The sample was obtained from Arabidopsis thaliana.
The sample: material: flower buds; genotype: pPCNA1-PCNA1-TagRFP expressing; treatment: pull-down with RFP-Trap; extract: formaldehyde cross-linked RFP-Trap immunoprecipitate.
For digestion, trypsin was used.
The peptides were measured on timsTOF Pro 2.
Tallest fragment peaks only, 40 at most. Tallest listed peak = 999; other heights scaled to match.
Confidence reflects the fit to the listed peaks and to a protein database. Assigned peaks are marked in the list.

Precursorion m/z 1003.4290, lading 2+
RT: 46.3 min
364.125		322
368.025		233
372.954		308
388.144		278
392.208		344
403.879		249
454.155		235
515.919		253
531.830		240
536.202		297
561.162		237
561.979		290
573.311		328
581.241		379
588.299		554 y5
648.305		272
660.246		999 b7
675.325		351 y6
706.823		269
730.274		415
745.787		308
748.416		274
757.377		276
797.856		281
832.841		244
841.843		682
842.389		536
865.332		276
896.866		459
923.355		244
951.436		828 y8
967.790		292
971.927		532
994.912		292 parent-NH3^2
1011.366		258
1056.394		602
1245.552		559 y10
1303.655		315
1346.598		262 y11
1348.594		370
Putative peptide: DDGGDTVTFM(+15.99)FESPTQDK, moderate, 80%; else something unlisted, very low, 20%
Neutral mass: 2004.843 Da